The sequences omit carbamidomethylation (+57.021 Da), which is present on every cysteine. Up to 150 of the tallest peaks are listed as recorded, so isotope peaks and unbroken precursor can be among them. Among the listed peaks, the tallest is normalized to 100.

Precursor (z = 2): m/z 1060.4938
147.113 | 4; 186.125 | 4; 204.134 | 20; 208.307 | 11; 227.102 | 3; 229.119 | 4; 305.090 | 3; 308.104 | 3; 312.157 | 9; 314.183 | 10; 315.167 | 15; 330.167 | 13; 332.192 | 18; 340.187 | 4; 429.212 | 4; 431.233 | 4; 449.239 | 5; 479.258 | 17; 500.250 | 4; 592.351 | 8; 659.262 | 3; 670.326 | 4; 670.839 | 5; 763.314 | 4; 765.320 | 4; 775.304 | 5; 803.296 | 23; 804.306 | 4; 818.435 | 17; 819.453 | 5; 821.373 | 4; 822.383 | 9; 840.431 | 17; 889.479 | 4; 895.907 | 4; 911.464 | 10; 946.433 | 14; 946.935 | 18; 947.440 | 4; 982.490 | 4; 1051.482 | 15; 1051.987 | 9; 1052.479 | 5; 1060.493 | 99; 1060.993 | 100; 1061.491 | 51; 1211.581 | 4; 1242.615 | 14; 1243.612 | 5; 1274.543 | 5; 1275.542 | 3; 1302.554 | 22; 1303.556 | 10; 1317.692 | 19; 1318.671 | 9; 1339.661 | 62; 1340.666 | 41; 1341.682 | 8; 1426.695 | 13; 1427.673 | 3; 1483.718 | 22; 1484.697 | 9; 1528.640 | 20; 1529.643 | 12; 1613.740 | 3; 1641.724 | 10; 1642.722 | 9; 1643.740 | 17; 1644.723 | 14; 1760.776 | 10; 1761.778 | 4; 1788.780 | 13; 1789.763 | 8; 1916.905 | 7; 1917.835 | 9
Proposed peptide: LDTFCGSPPYAAPELFQGK with a sodium ion in place of a proton (+21.982 Da) (unlocalised)
Confidence: 90%
Fragment matches:
- 147.113: y1
- 186.125: y2-H2O
- 204.134: y2
- 229.119: b2
- 305.090: internal CGS
- 308.104: internal FC
- 312.157: b3-H2O
- 314.183: y3-H2O
- 315.167: y3-NH3
- 330.167: b3
- 332.192: y3
- 429.212: internal PPYA
- 479.258: y4
- 500.250: internal PPYAA
- 592.351: y5
- 670.326: y12++
- 763.314: b7-H2O
- 822.383: y15++
- 840.431: y7
- 895.907: y16++
- 911.464: y8
- 946.433: y17++
- 946.935: y17++ iso1
- 947.440: y17++ iso2
- 982.490: y9
- 1051.482: p-H2O++
- 1051.987: p-H2O++ iso1
- 1052.479: p-H2O++ iso2
- 1060.493: p++
- 1060.993: p++ iso1
- 1061.491: p++ iso2
- 1242.615: y11
- 1243.612: y11 iso1
- 1339.661: y12
- 1340.666: y12 iso1
- 1426.695: y13
- 1483.718: y14
- 1528.640: b14
- 1529.643: b14 iso1
- 1641.724: b15
- 1642.722: b15 iso1
- 1643.740: y15
- 1788.780: b16

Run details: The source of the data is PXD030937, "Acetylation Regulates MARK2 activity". The sample is from Homo sapiens. Sample details: strain: 293A; material: immunopurified MARK2 gel band from transfected cells; genotype: MARK2-K82R (kinase inactive) overexpression. The peptides result from digestion with trypsin. Spectra were recorded on Q Exactive HF using HCD fragmentation.